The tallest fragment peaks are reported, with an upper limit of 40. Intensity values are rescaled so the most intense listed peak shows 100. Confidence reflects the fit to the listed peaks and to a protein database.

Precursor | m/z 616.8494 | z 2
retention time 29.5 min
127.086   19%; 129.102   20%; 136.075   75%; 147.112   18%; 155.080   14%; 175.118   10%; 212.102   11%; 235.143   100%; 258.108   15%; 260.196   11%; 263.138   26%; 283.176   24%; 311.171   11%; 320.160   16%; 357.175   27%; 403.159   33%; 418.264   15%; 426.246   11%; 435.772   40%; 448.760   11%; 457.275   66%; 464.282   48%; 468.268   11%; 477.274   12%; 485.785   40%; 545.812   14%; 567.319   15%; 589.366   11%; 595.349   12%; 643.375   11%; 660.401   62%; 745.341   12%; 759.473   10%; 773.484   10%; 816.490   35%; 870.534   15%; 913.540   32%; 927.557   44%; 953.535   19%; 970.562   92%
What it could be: {"VYGPGVAK[Carbamyl]TGLK": 0.90}
Mods: carbamylation on K8
Chemical formula: C56H93N15O16
Share of listed intensity explained: 70%
Cleavages seen: 10 of 11
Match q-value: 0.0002
Source protein: Filamin-A (FLNA, P21333)
Residues: 774-785
Precursor neutral mass: 1231.684 Da
Order not fixed by the main ion series: T9-G10
What each peak is:
a2	235.143
y10	970.562
Y immonium	136.075
y9²⁺	457.275
y6	660.401
y10²⁺	485.785
y8	816.490
y9	913.540
b2	263.138
y1-H2O	129.102
int. GP-CO	127.086
y10-NH3	953.535
y1	147.112
b3	320.160
y4	418.264
y11²⁺	567.319
int. GP	155.080
y10-NH3²⁺	477.274
y6-NH3	643.375
y2	260.196
y9-NH3²⁺	448.760
y5	589.366
int. GPGV	311.171
int. GPG	212.102
y7	759.473

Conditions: The biological source of the sample is Homo sapiens. Sample details: material: colon biopsy tissue; clinical group: severe ulcerative colitis; treatment: none (no infliximab history). Digestion enzyme: trypsin. Acquisition details: instrument Orbitrap Exploris 480, fragmentation HCD.